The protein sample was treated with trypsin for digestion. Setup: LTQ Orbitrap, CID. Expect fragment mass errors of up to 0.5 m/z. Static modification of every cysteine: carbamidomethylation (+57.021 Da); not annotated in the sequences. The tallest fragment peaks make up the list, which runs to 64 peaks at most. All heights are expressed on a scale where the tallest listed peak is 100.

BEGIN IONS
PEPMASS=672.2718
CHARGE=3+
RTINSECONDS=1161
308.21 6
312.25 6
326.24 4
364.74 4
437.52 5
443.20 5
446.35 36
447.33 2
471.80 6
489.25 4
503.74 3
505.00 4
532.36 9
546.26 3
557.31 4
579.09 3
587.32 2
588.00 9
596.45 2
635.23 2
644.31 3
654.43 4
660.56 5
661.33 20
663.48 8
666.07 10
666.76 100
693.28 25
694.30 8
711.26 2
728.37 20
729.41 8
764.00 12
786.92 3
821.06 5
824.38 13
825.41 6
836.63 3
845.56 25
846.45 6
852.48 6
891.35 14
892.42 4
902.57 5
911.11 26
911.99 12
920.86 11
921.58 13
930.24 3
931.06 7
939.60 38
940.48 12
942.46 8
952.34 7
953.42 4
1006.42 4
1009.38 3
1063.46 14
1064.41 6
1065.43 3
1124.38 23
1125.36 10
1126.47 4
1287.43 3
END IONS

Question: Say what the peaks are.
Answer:
- 308.21: b3-H2O
- 312.25: y2
- 326.24: b3
- 364.74: y6++
- 443.20: y3
- 446.35: y7++
- 489.25: b4
- 503.74: y8++
- 532.36: y9++
- 546.26: b5
- 557.31: y4
- 596.45: y10++
- 644.31: b11++
- 693.28: b6
- 694.30: b6 13C
- 711.26: y6-NH3
- 728.37: y6
- 729.41: y6 13C
- 764.00: y13++
- 786.92: b14++
- 824.38: b7
- 825.41: b7 13C
- 845.56: y14++
- 852.48: b15++
- 891.35: y7
- 892.42: y7 13C
- 911.11: y15++
- 920.86: b16++
- 939.60: y16++
- 952.34: b8
- 953.42: b8 13C
- 1006.42: y8
- 1009.38: b9
- 1063.46: y9
- 1064.41: y9 13C
- 1124.38: b10
- 1125.36: b10 13C
- 1287.43: b11

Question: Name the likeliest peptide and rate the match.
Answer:
1. HGMYGFMQGDYGNNMHR [99%]

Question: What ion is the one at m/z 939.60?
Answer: The ion y16++ accounts for m/z 939.60: the last 16 residues (GMYGFMQGDYGNNMHR), charge 2+.